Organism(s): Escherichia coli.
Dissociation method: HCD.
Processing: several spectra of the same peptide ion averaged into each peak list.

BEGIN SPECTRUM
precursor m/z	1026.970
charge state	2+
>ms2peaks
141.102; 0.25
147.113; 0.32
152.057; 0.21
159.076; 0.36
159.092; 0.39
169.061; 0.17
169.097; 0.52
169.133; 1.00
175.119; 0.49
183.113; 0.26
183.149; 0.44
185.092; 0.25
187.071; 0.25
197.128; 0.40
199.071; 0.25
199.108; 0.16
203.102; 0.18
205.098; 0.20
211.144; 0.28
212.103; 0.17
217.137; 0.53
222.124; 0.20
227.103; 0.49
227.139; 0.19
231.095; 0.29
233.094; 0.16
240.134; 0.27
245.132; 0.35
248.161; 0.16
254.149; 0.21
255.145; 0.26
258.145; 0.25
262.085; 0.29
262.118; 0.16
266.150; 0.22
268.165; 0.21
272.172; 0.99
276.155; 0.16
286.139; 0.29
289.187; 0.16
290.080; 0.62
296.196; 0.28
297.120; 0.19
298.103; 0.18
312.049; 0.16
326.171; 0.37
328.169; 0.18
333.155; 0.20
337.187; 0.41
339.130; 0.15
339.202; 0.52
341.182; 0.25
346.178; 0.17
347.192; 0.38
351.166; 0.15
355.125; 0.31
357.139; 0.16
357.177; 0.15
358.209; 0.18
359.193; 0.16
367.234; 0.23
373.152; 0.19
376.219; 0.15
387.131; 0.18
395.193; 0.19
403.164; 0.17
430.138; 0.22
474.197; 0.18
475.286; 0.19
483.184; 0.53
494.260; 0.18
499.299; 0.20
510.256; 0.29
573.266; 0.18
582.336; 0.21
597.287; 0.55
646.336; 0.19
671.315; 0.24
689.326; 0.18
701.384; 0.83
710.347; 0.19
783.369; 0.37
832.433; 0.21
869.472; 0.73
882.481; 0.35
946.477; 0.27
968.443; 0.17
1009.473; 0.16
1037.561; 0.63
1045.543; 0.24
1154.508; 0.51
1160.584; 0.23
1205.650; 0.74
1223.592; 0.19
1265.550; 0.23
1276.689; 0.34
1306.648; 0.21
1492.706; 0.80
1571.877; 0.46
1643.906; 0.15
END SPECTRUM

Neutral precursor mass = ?
2051.925 Da, found by subtracting 1.00728 from the m/z and multiplying the difference by 2.

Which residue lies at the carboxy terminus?
Lysine, written K.

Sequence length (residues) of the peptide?
Residue count: 18.

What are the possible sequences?
SAIC(+57.02)EPLQGENAWSYAEK, 0.99

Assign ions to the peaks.
ion	m/z
y1 +K	147.113
y2 +E	276.155
y3 +A	347.192
y4 +Y	510.256
y5 +S	597.287
y6 +W	783.369
y8 +NA	968.443
y10 +GE	1154.508
y13 +PLQ	1492.706
b2 +SA	159.076
y2-18	258.145
y11-17	1265.550
y12-18(2+)	689.326
b3-18	254.149
imm W	159.092